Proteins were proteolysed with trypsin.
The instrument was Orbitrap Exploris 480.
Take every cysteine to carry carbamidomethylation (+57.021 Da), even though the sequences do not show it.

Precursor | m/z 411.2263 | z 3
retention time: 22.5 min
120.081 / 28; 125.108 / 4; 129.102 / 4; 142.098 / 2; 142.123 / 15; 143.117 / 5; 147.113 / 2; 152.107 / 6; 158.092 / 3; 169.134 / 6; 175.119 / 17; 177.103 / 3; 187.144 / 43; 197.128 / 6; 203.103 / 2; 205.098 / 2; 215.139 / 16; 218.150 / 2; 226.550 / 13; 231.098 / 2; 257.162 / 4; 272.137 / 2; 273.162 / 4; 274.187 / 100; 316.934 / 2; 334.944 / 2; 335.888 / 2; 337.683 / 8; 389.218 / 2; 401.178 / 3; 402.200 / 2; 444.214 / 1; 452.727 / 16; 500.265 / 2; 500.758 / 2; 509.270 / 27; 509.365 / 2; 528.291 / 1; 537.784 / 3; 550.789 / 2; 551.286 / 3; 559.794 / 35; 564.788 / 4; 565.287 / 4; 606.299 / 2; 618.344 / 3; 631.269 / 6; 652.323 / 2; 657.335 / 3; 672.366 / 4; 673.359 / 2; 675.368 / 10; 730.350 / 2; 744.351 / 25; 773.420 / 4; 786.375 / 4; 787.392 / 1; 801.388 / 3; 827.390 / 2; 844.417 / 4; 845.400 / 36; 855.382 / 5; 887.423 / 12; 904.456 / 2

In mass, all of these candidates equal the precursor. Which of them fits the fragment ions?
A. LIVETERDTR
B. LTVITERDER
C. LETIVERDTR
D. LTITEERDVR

D, i.e. LTITEERDVR.

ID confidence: 99%
Fragment matches: 274.187 is y2, 187.144 is a2, 559.794 is y9^2, 509.270 is y8^2, 175.119 is y1, 215.139 is b2, 452.727 is y7^2, 887.423 is y7-NH3, 337.683 is y5^2, 197.128 is b2-H2O, 786.375 is y6-NH3, 257.162 is y2-NH3, 273.162 is y4^2, 401.178 is ERD internal, 657.335 is y5-NH3, 551.286 is y9-NH3^2, 158.092 is y1-NH3, 231.098 is TE internal, 904.456 is y7, 203.103 is TE-CO internal, 550.789 is y9-H2O^2, 402.200 is y6^2, 389.218 is y3, 500.265 is y8-H2O^2, 500.758 is y8-NH3^2, 272.137 is RD internal, 444.214 is y7-NH3^2, 528.291 is y4-NH3